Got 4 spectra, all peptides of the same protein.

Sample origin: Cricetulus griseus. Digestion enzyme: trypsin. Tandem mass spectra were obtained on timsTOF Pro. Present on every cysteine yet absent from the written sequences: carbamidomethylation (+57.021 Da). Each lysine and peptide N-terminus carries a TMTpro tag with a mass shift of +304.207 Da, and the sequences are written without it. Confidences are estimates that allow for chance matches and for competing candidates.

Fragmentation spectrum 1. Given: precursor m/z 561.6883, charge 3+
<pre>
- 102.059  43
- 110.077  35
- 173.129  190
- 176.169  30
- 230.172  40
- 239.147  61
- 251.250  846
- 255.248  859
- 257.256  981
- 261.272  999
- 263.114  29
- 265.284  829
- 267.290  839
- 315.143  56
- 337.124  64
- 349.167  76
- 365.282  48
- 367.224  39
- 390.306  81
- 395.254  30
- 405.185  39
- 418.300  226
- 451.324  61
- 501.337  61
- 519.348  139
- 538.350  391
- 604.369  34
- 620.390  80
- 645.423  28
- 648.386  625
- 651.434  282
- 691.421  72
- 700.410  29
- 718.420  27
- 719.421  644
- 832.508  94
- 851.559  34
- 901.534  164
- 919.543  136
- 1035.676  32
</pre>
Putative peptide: ITEAISIISK [99%]
Peak identities:
390.306 → a1
418.300 → b1
451.324 → y1
501.337 → b2-H2O
519.348 → b2
538.350 → y2
620.390 → a3
648.386 → b3
651.434 → y3
719.421 → b4
832.508 → b5
851.559 → y5
901.534 → b6-H2O
919.543 → b6
1035.676 → y7

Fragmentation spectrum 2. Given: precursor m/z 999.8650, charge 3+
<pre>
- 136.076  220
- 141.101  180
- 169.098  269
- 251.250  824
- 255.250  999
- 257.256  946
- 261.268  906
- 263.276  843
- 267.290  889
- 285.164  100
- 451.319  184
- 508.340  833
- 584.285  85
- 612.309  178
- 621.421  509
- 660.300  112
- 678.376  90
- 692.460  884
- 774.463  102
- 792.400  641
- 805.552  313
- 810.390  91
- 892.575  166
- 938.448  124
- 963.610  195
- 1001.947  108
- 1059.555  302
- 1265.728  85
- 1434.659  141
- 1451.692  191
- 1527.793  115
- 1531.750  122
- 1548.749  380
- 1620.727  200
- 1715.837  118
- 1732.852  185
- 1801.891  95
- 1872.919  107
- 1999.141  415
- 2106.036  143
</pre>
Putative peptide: VCNNPGLYNDPALCAAASLALGK [99%]
Peak identities:
136.076 → Imm-Y
141.101 → internal PA-CO
169.098 → internal PA
451.319 → y1
508.340 → y2
584.285 → internal PALCAA
621.421 → y3
660.300 → internal PGLYND
692.460 → y4
792.400 → b4
805.552 → y5
892.575 → y6
963.610 → y7
1059.555 → b7
1265.728 → y10
1434.659 → b10-NH3
1451.692 → b10
1548.749 → b11
1715.837 → b13-NH3
1732.852 → b13
2106.036 → b17

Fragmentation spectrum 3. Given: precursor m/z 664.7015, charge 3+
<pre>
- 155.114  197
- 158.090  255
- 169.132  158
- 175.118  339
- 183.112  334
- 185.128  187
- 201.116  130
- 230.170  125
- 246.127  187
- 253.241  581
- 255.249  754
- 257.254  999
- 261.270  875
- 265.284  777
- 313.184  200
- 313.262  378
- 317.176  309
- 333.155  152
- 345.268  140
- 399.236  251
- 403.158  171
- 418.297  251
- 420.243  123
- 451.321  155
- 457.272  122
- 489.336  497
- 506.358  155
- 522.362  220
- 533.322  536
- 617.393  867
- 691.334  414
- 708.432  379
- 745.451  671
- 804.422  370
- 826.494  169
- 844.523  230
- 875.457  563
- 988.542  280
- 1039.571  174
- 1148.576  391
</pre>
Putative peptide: LAQQVCLAISNISDR [99%]
Peak identities:
158.090 → y1-NH3
175.118 → y1
418.297 → b1
489.336 → b2
617.393 → b3
691.334 → y6
745.451 → b4
804.422 → y7
844.523 → b5
875.457 → y8
988.542 → y9
1148.576 → y10

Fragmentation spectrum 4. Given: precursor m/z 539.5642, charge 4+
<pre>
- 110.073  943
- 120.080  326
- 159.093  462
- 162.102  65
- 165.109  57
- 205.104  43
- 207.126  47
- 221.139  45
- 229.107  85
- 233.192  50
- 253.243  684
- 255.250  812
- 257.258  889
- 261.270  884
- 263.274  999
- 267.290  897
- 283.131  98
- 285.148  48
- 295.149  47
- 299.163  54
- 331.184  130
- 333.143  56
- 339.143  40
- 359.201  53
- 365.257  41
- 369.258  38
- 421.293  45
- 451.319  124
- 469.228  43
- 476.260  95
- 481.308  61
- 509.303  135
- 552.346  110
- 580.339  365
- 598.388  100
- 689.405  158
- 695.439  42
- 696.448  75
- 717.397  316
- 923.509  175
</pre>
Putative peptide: GFAHPHPLWIPFK [99%]
Peak identities:
110.073 → Imm-H
120.080 → Imm-F
159.093 → Imm-W
359.201 → b4^2
451.319 → y1
469.228 → internal HPHP
476.260 → b6^2
481.308 → a2
509.303 → b2
552.346 → a3
580.339 → b3
598.388 → y2
689.405 → a4
695.439 → y3
717.397 → b4

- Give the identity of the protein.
  Condensin complex subunit 1 (Ncapd2, A0A9J7GFE8).

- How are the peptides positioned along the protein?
  ITEAISIISK (625-634), LAQQVCLAISNISDR (802-816), GFAHPHPLWIPFK (847-859), VCNNPGLYNDPALCAAASLALGK (1011-1033).

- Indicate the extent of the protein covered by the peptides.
  The covered part amounts to 61 of 1391 residues (4%).